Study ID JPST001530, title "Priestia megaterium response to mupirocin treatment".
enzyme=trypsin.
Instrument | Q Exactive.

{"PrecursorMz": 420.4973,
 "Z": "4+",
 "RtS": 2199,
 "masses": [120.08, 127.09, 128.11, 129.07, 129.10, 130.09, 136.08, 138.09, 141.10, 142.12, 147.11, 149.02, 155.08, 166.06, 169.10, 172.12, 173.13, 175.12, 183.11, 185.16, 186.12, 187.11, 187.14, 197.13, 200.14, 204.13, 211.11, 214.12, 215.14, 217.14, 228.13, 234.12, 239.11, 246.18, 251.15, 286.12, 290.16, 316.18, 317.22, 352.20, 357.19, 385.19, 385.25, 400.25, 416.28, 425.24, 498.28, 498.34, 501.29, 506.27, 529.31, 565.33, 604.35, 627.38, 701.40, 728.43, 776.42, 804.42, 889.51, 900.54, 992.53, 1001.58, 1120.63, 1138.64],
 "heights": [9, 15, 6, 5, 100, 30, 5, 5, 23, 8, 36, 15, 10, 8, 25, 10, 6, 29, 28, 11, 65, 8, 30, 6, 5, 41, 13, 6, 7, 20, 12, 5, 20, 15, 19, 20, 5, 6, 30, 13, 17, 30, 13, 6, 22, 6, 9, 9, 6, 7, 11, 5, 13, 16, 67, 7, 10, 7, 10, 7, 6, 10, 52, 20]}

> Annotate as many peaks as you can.
y1-H2O+	129.10
y1-NH3+	130.09
y1+	147.11
y2-H2O+	186.12
y2-NH3+	187.11
a2+	200.14
y2+	204.13
b2-NH3+	211.11
b2+	228.13
int PGM	286.12
y3+	317.22
int TIH	352.20
int PGMV	385.19
y4+	416.28
y10++	501.29
b10-H2O++	529.31
y6+	604.35
y7+	701.40
y9+	900.54
y10+	1001.58
y11-H2O+	1120.63
y11+	1138.64

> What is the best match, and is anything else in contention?
LNVTIHTAKPGMVIGK
How sure: almost certain, 99%

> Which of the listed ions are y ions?
y1, y2, y3, y4, y6, y7, y9, y10 and y11.

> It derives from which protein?
Small ribosomal subunit protein uS3 (rpsC, A0A0B6AS60), residues 63 to 78.